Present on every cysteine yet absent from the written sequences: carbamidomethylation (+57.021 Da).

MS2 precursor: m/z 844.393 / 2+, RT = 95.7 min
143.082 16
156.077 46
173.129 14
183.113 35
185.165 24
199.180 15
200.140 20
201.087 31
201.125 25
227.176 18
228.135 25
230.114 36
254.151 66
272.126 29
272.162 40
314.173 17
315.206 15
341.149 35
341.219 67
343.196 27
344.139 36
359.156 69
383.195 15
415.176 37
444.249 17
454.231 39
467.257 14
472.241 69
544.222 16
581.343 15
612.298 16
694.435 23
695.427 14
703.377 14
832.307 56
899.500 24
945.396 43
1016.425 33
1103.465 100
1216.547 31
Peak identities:
y1 +H: 156.077
y3 +GM: 344.139
y4 +A: 415.176
y5 +E: 544.222
y7 +CQ: 832.307
y8 +I: 945.396
y9 +A: 1016.425
y10 +S: 1103.465
y11 +I: 1216.547
b2 +IS: 201.125
b3 +A: 272.162
b4 +A: 343.196
b5 +E: 472.241
b2-H2O: 183.113
b3-H2O: 254.151
b5-H2O: 454.231
a2: 173.129
a4: 315.206
a5: 444.249
AA internal: 143.082
AE internal: 201.087
SAA internal: 230.114
AAE internal: 272.126
AEI internal: 314.173
SAAE internal: 359.156
Match: ISAAEISAICQEAGMH [high]
PTMs: only the fixed ones
Chemical formula: C69H114N20O25S2
Matched intensity: 74%
Cleavages seen: 12 of 15
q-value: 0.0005
From protein: 26S proteasome regulatory subunit 6B homolog (AXG93_3310s1180, A0A176W110)
Observed mass: 1686.771 Da
Cleavage: one end was not made by the enzyme

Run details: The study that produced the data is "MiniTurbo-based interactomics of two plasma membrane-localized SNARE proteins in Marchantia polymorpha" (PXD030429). Organism: Marchantia polymorpha. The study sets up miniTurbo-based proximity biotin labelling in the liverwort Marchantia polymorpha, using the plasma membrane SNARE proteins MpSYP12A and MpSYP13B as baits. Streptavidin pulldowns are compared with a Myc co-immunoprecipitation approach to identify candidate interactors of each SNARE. The digestion used trypsin. Fragmentation by HCD; spectra measured on Q Exactive.